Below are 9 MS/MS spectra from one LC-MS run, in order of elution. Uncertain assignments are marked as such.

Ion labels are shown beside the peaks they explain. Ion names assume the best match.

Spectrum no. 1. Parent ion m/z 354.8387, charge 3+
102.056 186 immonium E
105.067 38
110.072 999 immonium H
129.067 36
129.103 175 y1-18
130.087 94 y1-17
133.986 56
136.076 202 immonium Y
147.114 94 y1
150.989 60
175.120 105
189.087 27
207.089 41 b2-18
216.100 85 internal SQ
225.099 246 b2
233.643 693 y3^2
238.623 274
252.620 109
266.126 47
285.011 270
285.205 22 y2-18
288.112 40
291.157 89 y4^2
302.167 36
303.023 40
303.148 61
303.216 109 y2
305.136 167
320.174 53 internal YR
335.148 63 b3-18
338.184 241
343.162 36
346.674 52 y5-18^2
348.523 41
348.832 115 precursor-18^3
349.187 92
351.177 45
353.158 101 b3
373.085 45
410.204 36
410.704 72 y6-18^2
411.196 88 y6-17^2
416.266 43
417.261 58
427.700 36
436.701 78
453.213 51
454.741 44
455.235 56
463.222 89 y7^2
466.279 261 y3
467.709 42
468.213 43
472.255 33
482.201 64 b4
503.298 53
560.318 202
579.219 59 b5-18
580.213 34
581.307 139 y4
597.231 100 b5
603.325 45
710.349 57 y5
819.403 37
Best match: HSQEDYRK
Confidence: 70%
Next best: HSQQ(+0.98)DYRK 20%
More than one peptide fits the precursor and some of the fragments.

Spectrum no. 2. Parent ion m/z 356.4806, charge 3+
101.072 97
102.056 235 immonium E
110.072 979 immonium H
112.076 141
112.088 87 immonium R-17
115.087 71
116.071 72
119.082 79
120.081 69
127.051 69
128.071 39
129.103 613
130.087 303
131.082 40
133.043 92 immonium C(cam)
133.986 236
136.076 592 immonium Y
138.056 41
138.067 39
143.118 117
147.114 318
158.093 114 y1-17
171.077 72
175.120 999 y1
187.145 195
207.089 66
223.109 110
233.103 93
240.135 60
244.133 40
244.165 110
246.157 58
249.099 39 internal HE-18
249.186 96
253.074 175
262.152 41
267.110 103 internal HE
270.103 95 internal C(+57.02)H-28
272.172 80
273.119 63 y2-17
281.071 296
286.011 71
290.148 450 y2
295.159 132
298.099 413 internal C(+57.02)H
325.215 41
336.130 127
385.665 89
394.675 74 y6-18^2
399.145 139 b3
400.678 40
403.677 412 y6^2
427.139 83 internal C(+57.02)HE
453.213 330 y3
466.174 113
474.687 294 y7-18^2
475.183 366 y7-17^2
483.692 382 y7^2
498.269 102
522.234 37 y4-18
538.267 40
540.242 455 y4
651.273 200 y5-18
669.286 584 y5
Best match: TC(+57.02)HESYDR
Confidence: 75%
Next best: TC(+57.02)HESYN(+0.98)R 15%
More than one peptide fits the precursor and some of the fragments.

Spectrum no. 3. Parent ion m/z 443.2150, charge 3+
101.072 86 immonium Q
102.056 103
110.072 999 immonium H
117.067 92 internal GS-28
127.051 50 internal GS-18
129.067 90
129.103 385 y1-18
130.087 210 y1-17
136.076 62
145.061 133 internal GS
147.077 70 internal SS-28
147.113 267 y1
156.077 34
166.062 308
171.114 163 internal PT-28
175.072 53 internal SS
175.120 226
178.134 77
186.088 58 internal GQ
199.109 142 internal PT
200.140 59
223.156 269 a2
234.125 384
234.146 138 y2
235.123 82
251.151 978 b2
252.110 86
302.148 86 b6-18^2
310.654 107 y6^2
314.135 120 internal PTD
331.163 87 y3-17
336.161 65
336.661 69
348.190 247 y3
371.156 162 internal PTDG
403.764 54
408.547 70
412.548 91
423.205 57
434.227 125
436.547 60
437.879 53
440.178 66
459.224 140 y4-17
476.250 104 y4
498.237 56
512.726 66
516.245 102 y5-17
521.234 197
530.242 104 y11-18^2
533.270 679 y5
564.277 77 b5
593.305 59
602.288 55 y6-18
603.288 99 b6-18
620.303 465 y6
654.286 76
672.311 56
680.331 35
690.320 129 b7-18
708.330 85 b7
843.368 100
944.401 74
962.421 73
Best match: LHPTDGSSGQNSK
Confidence: 99%
Modifications: none
Calculated monoisotopic mass: 1326.6164 Da
Precursor mass error: +5.1 ppm

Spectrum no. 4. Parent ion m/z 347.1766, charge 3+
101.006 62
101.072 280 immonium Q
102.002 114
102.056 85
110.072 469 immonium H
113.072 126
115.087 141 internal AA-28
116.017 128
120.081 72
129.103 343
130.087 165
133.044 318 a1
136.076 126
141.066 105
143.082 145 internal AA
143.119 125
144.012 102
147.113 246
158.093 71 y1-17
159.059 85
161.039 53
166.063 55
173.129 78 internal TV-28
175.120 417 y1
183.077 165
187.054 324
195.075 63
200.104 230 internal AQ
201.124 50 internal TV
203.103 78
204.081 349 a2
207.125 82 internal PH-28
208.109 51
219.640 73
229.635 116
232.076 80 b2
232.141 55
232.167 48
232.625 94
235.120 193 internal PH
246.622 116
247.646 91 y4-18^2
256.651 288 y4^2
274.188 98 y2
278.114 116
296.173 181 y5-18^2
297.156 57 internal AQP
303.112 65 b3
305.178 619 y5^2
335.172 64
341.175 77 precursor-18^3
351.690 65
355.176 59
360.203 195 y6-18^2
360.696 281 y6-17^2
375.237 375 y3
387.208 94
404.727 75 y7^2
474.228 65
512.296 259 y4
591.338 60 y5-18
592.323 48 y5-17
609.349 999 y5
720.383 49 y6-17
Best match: C(+57.02)AAQPHTVR
Confidence: 99%
Modifications: carbamidomethylation on C1
Calculated monoisotopic mass: 1038.5029 Da
Precursor mass error: +4.9 ppm

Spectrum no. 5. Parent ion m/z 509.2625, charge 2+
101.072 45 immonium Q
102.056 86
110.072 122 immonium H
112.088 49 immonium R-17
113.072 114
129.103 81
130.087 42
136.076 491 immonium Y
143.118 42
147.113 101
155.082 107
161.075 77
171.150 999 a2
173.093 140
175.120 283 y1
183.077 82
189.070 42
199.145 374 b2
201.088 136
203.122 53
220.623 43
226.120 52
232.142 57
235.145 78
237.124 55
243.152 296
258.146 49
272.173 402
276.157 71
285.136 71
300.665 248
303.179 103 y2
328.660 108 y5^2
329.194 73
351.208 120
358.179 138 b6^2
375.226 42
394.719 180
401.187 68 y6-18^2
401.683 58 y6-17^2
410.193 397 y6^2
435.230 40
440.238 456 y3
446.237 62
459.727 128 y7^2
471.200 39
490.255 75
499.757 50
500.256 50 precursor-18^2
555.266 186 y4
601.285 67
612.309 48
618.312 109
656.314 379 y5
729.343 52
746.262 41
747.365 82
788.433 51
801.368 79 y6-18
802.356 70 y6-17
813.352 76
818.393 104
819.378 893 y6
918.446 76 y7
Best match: VVYTDHQR
Confidence: 99%
Modifications: none
Calculated monoisotopic mass: 1016.5039 Da
Precursor mass error: +6.4 ppm

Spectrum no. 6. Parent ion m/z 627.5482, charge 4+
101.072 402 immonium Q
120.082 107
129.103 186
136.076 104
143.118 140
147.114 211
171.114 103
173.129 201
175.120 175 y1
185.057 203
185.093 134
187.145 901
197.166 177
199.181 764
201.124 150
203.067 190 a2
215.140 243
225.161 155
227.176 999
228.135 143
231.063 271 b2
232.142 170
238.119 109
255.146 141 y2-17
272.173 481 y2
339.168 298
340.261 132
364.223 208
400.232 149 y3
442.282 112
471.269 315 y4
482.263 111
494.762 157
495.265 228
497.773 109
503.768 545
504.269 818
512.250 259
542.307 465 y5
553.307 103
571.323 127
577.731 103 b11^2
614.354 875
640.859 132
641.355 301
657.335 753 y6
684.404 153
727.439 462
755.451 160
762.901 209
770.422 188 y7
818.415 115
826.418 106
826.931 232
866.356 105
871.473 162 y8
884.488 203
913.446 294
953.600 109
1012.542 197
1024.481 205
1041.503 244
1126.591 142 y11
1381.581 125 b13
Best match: DDDGALHAAC(+57.02)QVQPSATLDAAQPR
Confidence: 99%
Modifications: carbamidomethylation on C10
Calculated monoisotopic mass: 2506.1507 Da
Precursor mass error: +5.2 ppm

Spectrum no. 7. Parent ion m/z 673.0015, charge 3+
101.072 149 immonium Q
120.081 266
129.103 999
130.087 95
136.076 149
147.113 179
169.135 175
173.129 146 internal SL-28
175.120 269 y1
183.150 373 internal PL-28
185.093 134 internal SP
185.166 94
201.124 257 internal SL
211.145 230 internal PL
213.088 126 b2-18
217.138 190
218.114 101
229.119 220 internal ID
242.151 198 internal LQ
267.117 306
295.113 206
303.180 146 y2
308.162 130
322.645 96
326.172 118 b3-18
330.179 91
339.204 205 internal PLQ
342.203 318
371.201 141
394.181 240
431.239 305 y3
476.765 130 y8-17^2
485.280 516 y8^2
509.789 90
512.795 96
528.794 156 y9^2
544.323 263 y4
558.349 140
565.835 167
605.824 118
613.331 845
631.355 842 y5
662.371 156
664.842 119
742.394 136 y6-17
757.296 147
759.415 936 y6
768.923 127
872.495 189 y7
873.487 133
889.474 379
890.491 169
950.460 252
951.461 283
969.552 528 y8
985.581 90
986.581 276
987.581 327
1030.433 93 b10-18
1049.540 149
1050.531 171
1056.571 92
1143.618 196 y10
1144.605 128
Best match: ETIDN(+0.98)NSVSSPLQSLQQR
Confidence: 50%
Next best: ETIDNN(+0.98)SVSSPLQSLQQR 45%
The doubt is over which residue is modified.

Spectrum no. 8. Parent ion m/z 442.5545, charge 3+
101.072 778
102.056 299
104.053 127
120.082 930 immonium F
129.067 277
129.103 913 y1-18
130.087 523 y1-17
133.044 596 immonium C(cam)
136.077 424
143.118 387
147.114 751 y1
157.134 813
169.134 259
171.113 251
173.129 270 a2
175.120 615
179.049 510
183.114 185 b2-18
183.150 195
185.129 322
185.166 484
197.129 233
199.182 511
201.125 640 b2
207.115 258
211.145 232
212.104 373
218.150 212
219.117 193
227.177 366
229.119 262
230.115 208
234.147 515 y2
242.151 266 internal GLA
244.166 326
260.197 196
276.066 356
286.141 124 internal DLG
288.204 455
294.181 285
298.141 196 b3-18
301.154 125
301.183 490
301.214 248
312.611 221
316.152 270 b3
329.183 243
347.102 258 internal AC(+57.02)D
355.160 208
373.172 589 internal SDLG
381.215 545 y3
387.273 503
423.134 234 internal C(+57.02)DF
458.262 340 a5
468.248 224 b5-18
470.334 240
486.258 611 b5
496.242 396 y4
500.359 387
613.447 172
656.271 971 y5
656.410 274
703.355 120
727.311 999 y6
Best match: ISDLGLAC(+57.02)DFSK
Confidence: 99%
Modifications: carbamidomethylation on C8
Calculated monoisotopic mass: 1324.6333 Da
Precursor mass error: +6.3 ppm

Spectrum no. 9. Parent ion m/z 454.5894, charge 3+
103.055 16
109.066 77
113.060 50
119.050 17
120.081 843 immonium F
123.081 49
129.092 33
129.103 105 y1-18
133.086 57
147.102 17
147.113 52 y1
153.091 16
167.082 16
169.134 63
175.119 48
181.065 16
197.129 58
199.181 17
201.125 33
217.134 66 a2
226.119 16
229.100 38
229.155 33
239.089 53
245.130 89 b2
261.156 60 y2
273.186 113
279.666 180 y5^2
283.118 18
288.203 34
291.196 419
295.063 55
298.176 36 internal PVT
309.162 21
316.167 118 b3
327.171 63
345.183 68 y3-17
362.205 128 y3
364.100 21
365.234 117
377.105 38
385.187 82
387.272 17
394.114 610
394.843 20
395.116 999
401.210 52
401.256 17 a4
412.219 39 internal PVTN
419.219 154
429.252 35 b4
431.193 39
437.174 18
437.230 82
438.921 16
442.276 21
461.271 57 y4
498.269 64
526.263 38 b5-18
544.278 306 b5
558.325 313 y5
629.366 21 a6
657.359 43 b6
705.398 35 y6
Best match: PFAIDIFPVTNK
Confidence: 99%
Modifications: none
Calculated monoisotopic mass: 1360.7391 Da
Precursor mass error: +5.3 ppm

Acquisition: Taxon: Homo sapiens. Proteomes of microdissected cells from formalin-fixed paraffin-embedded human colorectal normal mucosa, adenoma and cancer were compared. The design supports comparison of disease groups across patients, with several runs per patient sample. Recorded for this sample: material: colorectal tissue, microdissected cells (FFPE); clinical group: adenoma. Proteins were proteolysed with trypsin. Fragmentation | HCD.